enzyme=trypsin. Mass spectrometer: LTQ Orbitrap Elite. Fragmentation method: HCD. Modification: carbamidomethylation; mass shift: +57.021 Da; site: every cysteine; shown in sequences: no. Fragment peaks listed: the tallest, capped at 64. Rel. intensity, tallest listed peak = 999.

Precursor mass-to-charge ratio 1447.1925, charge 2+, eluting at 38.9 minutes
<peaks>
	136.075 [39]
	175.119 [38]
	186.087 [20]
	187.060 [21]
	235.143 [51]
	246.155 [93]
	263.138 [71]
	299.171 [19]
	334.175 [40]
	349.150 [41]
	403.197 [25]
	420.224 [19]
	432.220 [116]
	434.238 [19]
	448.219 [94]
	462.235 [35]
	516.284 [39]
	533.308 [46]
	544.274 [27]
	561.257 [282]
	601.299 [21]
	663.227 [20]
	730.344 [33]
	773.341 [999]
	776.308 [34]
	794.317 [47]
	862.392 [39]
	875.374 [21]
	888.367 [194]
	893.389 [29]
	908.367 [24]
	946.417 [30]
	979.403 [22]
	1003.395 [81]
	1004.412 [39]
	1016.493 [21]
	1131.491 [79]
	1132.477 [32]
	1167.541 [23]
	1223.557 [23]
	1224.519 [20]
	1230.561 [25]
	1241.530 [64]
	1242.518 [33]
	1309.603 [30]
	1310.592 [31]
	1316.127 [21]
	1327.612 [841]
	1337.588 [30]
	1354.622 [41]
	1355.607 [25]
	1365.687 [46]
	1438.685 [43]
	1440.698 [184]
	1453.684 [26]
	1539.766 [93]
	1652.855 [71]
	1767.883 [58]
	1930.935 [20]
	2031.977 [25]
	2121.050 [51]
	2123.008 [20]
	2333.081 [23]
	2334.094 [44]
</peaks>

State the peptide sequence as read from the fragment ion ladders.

Precursor m/z 1447.1925 at 2+ works out to 2892.370 Da neutral mass.

The y series is read from the C-terminus and starts from water plus a proton (19.018):
y1 175.119: +156.101 = R
y2 246.155: +71.036 = A
y? 432.220: +186.065 = a gap that may be W, or A + D, or E + G (this step gives no order)
y? 561.257: +129.037 = E
y? 773.341: +212.084 = a gap that may be D + P (this step gives no order)
y? 888.367: +115.026 = D
y? 1003.395: +115.028 = D
y? 1131.491: +128.096 = K
y? 1230.561: +99.070 = V
y? 1327.612: +97.051 = P
y? 1440.698: +113.086 = L/I
y? 1539.766: +99.068 = V
y? 1652.855: +113.089 = L/I
y? 1767.883: +115.028 = D
y? 1930.935: +163.052 = Y
y? 2031.977: +101.042 = T
The whole peptide (MH+) lies 861.40 above the last y ion, matching a stretch of undetermined residues

b ladder from the N-terminus, baseline proton = 1.007:
b2 263.138: +262.131 = a gap that may be V + Y (this step gives no order)
b3 334.175: +71.037 = A
b4 448.219: +114.044 = N
b? 862.392: +414.173 = a stretch of undetermined residues
b? 1241.530: +379.138 = a stretch of undetermined residues
b? 1354.622: +113.092 = L/I
b? 1453.684: +99.062 = V
b? 2121.050: +667.366 = a stretch of undetermined residues

Together the steps give <gap 262.131>AN<gap 414.173>TYDLVLPVKDD<gap 212.084>E<gap 186.065>AR, with each open stretch written as its mass. Any L could be I.

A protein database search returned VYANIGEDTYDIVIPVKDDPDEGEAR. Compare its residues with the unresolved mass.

VY weighs 262.132, for the gap of 262.131.
IGED weighs 414.175, for the gap of 414.173.
PD weighs 212.080, for the gap of 212.084.
GE weighs 186.064, for the gap of 186.065.
The peptide's calculated mass is 2892.367 Da.

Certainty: confident, 99%
Fragment ions:
- immonium Y, 136.08
- y1, 175.12
- int. AN, 186.09
- a2, 235.14
- y2, 246.16
- b2, 263.14
- int. ANI, 299.17
- b3, 334.18
- int. YAN, 349.15
- a4, 420.22
- y4, 432.22
- b4, 448.22
- int. YANI, 462.24
- b5-NH3, 544.27
- y5, 561.26
- b6-NH3, 601.30
- b7-NH3, 730.34
- y7, 773.34
- b8, 862.39
- y8, 888.37
- b9-NH3, 946.42
- y9, 1003.40
- y18^2, 1016.49
- y10, 1131.49
- y11, 1230.56
- b11, 1241.53
- y12-H2O, 1309.60
- y12-NH3, 1310.59
- y24^2, 1316.13
- y12, 1327.61
- b12-NH3, 1337.59
- b12, 1354.62
- precursor-NH3^2, 1438.69
- y13, 1440.70
- b13, 1453.68
- y14, 1539.77
- y15, 1652.86
- y16, 1767.88
- y17, 1930.94
- y18, 2031.98
- b19, 2121.05